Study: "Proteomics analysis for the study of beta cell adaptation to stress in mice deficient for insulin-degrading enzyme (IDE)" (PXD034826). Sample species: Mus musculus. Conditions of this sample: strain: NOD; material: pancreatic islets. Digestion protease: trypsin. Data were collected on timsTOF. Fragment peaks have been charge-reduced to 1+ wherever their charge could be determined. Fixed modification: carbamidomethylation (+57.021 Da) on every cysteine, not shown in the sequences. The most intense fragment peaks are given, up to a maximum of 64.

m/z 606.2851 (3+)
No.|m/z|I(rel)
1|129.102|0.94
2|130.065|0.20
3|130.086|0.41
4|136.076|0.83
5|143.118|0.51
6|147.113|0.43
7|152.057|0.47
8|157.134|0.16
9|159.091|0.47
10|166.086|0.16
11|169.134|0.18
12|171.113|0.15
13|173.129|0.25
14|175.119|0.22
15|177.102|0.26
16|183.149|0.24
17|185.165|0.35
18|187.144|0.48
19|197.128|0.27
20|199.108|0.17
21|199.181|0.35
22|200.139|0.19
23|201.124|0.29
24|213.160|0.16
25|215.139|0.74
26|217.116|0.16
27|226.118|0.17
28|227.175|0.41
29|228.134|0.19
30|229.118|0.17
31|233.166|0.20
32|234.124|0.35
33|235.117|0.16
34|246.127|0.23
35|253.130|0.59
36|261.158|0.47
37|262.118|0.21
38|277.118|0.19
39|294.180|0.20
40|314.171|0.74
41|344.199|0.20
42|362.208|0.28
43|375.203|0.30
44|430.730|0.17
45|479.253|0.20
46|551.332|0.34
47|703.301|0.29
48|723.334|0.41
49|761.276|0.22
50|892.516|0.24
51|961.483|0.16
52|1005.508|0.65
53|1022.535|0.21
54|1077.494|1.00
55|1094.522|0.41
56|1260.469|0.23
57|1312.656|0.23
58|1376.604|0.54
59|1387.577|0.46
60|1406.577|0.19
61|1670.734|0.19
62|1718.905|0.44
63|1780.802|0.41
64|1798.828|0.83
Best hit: QGLLPLTFADPSDYNK with a calcium ion in place of two protons (+37.947 Da) (unlocalised)
Confidence in the match: 35%
Precursor neutral mass: 1815.833 Da
Explained peaks: 147.113 [y1]; 261.158 [y2]; 723.334 [y6]; 703.301 [y12^2+]; 1094.522 [b10]; 1670.734 [b15]; 129.102 [y1-H2O]; 130.086 [y1-NH3]; 1387.577 [y12-H2O]; 1077.494 [b10-NH3]; 1376.604 [b13-NH3]; 344.199 [LTF-H2O internal]; 362.208 [LTF internal]; 136.076 [imm. Y]